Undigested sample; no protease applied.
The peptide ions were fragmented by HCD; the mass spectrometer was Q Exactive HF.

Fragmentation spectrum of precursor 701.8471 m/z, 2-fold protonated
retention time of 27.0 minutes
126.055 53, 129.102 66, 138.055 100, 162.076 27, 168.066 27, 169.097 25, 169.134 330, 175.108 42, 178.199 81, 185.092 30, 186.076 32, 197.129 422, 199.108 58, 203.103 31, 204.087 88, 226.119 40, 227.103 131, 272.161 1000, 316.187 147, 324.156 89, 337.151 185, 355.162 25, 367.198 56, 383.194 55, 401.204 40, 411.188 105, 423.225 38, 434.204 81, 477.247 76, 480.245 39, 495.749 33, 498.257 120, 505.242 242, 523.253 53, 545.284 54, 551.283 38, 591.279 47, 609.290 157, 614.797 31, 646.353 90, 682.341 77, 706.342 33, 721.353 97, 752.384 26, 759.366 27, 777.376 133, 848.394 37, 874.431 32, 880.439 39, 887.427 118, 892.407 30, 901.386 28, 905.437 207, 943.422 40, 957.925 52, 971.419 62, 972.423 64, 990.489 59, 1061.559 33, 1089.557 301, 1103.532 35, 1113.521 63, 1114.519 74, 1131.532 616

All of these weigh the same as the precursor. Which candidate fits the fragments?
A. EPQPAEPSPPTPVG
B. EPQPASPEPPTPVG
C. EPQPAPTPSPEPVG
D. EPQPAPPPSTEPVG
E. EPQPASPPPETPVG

Option: C; peptide: EPQPAPTPSPEPVG. The b and y ion matches total 7 for A, 7 for B, 12 for C, 8 for D and 7 for E.

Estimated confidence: almost certain
Fragment matches: {"175.11": "y2", "272.16": "y3", "401.20": "y4", "498.26": "y5", "682.34": "y7", "880.44": "y9", "227.10": "b2", "355.16": "b3", "523.25": "b5", "721.35": "b7", "905.44": "b9", "1131.53": "b11", "383.19": "y4-H2O", "480.25": "y5-H2O", "337.15": "b3-H2O", "434.20": "b4-H2O", "505.24": "b5-H2O", "887.43": "b9-H2O", "1113.52": "b11-H2O", "199.11": "a2", "1103.53": "a11", "169.10": "internal PA", "169.13": "internal PV-CO", "185.09": "internal PS", "197.13": "internal PV", "226.12": "internal PQ", "324.16": "internal PEP", "367.20": "internal PAPT", "411.19": "internal PSPE", "423.23": "internal PEPV", "551.28": "internal PAPTPS", "609.29": "internal PTPSPE", "1114.52": "b11-H2O isotope"}